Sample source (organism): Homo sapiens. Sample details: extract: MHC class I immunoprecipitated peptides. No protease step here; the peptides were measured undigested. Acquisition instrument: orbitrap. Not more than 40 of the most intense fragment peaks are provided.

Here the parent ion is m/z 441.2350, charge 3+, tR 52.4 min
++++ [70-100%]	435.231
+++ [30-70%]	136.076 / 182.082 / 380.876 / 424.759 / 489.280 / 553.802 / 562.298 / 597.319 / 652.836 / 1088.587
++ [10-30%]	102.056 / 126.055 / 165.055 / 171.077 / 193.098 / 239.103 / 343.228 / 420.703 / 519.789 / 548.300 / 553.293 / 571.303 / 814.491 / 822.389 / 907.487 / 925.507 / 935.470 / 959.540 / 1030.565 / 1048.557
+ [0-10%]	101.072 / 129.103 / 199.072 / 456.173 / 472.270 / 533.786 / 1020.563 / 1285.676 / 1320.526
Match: QSEEARRLLGY - secure, 99%
PTMs: none | Theoretical neutral mass: 1320.6786 Da | Share of listed intensity explained: 61% | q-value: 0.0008 | Protein: Pre-mRNA-splicing factor ISY1 homolog (ISY1, Q9ULR0) | Location: 275-285 | Protein's organism: Homo sapiens | Order not fixed by the main ion series: A5-L9
Peak labels:
- a1+, 101.072
- imm. E, 102.056
- imm. Y, 136.076
- y1+, 182.082
- b2-NH3+, 199.072
- y2+, 239.103
- b7-NH3++, 420.703
- y7++, 424.759
- prec-H2O+++, 435.231
- b4-H2O+, 456.173
- y8++, 489.280
- b9-NH3++, 533.786
- y9++, 553.802
- b10-NH3++, 562.298
- y10++, 597.319
- y8-H2O+, 959.540
- y9-H2O+, 1088.587